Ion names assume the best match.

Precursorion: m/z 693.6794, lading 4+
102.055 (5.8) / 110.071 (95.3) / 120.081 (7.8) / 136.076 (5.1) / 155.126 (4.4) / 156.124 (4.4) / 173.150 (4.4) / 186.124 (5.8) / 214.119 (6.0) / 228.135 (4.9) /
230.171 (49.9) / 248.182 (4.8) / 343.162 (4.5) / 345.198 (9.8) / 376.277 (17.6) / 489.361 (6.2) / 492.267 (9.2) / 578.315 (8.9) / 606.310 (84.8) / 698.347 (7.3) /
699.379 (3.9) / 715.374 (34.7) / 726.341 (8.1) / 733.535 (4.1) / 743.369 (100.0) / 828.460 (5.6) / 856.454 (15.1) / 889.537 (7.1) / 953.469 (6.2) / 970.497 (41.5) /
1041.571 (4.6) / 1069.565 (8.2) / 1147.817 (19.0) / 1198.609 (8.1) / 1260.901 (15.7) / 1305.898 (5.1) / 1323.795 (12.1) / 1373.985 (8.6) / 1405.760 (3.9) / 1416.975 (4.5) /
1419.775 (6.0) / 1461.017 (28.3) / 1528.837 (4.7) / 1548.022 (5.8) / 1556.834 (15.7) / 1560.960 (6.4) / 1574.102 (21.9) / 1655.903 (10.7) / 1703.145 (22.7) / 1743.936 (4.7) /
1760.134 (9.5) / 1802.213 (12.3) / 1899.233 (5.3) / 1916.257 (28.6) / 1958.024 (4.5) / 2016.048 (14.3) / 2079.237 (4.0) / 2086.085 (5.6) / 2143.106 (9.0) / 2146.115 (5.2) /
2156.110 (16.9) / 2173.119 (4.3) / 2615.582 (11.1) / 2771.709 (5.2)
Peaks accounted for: E immonium (102.055); H immonium (110.071); F immonium (120.081); int(NV-CO) (186.124); int(NV) (214.119); int(IN) (228.135); intact tag (230.171); int(NVE) (343.162); b1 (345.198); y1 (376.277); b2 (492.267); a3 (578.315); b3 (606.310); a4 (715.374); b4-NH3 (726.341); y2 (733.535); b4 (743.369); a5 (828.460); b5 (856.454); b6-NH3 (953.469); b6 (970.497); a7 (1041.571); b7 (1069.565); y4 (1147.817); b8 (1198.609); y5 (1260.901); y6 (1373.985); y7 (1461.017); y8 (1574.102); y9 (1703.145); y10 (1802.213); y11-NH3 (1899.233); y11 (1916.257); precursor (2771.709)
Top candidate: [TMT6plex]-DFNHINVELSLLGK[TMT6plex]K[TMT6plex]K[TMT6plex]
Estimated confidence: 99%
Mods: a TMT 6/10/11-plex tag on the N-terminus, a TMT 6/10/11-plex tag on K14, a TMT 6/10/11-plex tag on K15 and a TMT 6/10/11-plex tag on K16
Precursor mass error: +0.2 ppm
Share of listed intensity explained: 77%
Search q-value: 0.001
Species: Homo sapiens
Measured neutral mass: 2770.688 Da
Order not fixed by the main ion series: G13-K14

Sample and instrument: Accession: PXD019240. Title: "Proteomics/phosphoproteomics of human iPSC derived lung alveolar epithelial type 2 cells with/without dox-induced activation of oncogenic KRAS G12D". Sample from Homo sapiens. The sample: strain: iPSC line with NKX2-1 GFP and SFTPC tdTomato reporters; material: iPSC-derived alveolar epithelial type 2 cells; genotype: doxycycline-inducible KRAS G12D in AAVS1; extract: whole proteome; tmt mix: doxycycline vs vehicle. Proteins were proteolysed with trypsin. Data acquired on Q Exactive HF-X. The peak lists were processed by MaxQuant, which moves fragments of known charge to their 1+ m/z.